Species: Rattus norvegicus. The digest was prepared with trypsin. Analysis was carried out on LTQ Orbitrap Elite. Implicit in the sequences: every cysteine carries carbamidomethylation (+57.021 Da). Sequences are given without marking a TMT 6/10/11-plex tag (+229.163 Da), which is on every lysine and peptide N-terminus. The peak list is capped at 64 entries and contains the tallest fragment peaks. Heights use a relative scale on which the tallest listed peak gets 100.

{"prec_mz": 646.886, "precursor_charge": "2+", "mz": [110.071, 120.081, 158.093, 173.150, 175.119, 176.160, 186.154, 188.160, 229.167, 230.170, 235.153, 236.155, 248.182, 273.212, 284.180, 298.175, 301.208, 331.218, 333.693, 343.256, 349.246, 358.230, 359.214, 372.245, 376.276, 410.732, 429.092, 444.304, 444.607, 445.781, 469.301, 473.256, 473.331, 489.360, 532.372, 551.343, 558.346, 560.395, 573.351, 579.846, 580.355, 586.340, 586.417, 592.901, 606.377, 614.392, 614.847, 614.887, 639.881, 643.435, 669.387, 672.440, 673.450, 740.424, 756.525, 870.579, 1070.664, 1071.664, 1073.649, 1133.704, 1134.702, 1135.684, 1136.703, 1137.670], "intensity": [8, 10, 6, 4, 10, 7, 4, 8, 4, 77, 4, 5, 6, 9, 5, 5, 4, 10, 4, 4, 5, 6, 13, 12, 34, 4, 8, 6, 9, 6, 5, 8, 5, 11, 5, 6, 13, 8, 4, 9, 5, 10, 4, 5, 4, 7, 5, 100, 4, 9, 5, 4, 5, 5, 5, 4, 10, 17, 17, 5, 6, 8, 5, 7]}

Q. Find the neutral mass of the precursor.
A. The value is 1291.757 Da, the product of (m/z − 1.00728) and 2.

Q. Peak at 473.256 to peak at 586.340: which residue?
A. The match is leucine or isoleucine (L/I): gap 113.084, residue mass 113.084.

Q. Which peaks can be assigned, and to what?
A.
376.276  y_1+
489.360  y_2+
560.395  y_3+
359.214  b_1+
473.256  b_2+
586.340  b_3+
643.435  y_4-CH4SO+
331.218  a_1+
558.346  a_3+
614.887  precursor-CH4SO++
230.170  cleaved tag

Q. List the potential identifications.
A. ENLM[Oxidation]ALK
Chance of being right: 98%

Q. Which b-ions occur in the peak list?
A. b1, b2 and b3.

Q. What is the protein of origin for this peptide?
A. Palmitoyl-protein thioesterase 1 (Ppt1, P45479), residues 217 to 223.